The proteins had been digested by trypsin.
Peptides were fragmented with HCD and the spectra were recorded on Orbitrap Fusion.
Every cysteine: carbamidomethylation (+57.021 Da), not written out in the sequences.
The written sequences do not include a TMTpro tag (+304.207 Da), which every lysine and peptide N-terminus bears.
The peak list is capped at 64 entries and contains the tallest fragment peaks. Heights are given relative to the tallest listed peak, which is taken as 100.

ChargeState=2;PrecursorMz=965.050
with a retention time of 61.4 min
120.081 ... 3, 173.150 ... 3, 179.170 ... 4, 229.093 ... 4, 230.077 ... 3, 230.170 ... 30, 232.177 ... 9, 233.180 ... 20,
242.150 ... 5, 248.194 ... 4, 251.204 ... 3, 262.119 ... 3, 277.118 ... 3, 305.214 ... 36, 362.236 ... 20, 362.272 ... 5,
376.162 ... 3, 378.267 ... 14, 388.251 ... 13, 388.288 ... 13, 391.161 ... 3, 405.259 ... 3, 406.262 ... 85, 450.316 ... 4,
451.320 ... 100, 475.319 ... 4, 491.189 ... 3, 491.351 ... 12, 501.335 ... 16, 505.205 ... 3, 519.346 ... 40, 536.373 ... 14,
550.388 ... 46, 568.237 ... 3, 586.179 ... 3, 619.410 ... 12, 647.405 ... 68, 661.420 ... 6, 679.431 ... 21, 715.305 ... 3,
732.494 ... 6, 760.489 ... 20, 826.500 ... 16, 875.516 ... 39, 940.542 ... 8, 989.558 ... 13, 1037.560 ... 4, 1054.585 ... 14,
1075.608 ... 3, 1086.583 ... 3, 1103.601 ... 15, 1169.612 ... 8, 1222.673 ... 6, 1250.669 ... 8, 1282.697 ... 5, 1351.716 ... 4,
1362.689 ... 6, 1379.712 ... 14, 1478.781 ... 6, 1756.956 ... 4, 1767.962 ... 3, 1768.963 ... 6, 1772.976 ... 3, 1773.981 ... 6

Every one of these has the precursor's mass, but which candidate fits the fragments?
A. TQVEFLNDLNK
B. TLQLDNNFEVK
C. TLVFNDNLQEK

TLQLDNNFEVK (B).

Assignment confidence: almost certain, 99%
Fragment matches: imm(F) 120.081; internal NN 229.093; internal DN 230.077; internal LQ 242.150; internal NF 262.119; internal FE 277.118; whole tag 305.214; internal NNF 376.162; a1 378.267; internal NFE 391.161; b1 406.262; y1 451.320; internal DNNF 491.189; a2 491.351; b2-H2O 501.335; internal NNFE 505.205; b2 519.346; y2 550.388; a3 619.410; b3 647.405; y3-H2O 661.420; y3 679.431; a4 732.494; b4 760.489; y4 826.500; b5 875.516; y5 940.542; b6 989.558; y6-NH3 1037.560; y6 1054.585; a7 1075.608; b7-NH3 1086.583; b7 1103.601; y7 1169.612; a8 1222.673; b8 1250.669; y8 1282.697; a9 1351.716; b9-NH3 1362.689; b9 1379.712; b10 1478.781